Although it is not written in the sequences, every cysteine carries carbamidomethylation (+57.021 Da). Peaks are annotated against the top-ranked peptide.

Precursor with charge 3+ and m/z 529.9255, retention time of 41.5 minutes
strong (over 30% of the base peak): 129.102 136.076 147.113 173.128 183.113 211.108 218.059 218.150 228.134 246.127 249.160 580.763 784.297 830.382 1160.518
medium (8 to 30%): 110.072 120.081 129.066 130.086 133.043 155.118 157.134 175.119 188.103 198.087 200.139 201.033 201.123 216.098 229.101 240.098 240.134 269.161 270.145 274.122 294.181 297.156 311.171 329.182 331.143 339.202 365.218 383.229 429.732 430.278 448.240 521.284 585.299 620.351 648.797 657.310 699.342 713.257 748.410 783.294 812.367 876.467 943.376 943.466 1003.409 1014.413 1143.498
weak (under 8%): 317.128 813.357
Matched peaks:
110.072	imm(H)
129.102	y1-18
130.086	y1-17
133.043	imm(C(cam))
147.113	y1
200.139	a2
201.123	y2-17
211.108	b2-17
218.150	y2
228.134	b2
311.171	b3-18
317.128	int(VGC)
329.182	b3
331.143	int(GCI)
448.240	y4
580.763	y10^2+
585.299	y5
699.342	y6
812.367	y7-18
813.357	y7-17
830.382	y7
943.466	y8
1143.498	y10-17
1160.518	y10
Likeliest peptide: LNTVGCIMNHTEAK
P(correct): 99%
Alternatives: none in contention
Elemental formula: C65H110N20O22S2
Theoretical neutral mass: 1586.7545 Da
Mass error: +0.1 ppm
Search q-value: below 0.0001
Organism: Dicentrarchus labrax
Measured neutral mass: 1586.755 Da

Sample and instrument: The sample derives from Dicentrarchus labrax. The sample: material: liver; time: 85 days of feeding. enzyme=trypsin. Instrument used: Q Exactive.